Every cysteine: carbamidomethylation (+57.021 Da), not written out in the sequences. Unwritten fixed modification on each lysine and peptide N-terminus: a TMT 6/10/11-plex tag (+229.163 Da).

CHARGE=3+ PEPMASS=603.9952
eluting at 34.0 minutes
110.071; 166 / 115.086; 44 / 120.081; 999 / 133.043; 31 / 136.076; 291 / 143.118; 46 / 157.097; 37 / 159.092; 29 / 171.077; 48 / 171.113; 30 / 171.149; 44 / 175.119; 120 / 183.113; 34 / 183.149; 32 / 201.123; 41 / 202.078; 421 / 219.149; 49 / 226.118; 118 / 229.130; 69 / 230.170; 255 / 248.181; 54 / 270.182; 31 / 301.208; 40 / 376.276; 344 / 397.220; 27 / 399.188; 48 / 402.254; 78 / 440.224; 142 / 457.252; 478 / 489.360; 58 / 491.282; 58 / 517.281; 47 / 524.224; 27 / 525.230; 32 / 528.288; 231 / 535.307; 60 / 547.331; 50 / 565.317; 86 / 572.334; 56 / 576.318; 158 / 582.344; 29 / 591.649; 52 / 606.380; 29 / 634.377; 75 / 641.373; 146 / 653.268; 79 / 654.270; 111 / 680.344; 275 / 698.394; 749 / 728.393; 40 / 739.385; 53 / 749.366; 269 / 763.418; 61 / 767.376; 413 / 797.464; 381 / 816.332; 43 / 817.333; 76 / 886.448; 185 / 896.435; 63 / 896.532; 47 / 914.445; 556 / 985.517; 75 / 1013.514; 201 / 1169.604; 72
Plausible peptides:
1. ATYN(+0.98)SFVVGLAPQGR (99%)
Calculated mass: 1808.9624 Da
Error: +0.8 ppm
Backbone bonds with an ion: 12 of 14
Protein match: DUF2931 family protein (EU348_04375, A0A411DJF2)
Location: 132-146
Ions assigned: 120.081 imm(F) | 698.394 y7 | 914.445 b6 | 457.252 y4 | 767.376 b5 | 797.464 y8 | 136.076 imm(Y) | 680.344 b4 | 749.366 b5-H2O | 230.170 tag ion | 528.288 y5 | 1013.514 b7 | 886.448 a6 | 641.373 y6 | 440.224 y4-NH3 | 175.119 y1 | 226.118 int PQ | 565.317 b3 | 402.254 b2 | 985.517 a7 | 1169.604 b9 | 229.130 y4(2+) | 896.435 b6-H2O | 739.385 a5 | 896.532 y9 | 143.118 int GL-CO | 301.208 b1 | 157.097 int VG | 270.182 int VGL | 171.113 int GL

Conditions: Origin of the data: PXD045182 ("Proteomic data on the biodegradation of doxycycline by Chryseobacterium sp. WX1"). Sample: Chryseobacterium sp. P567. Recorded for this sample: strain: WX1; material: cells; time: 24 h; medium: doxycycline degradation medium. Enzyme: trypsin. Instrument: Orbitrap Exploris 480; fragmentation: HCD.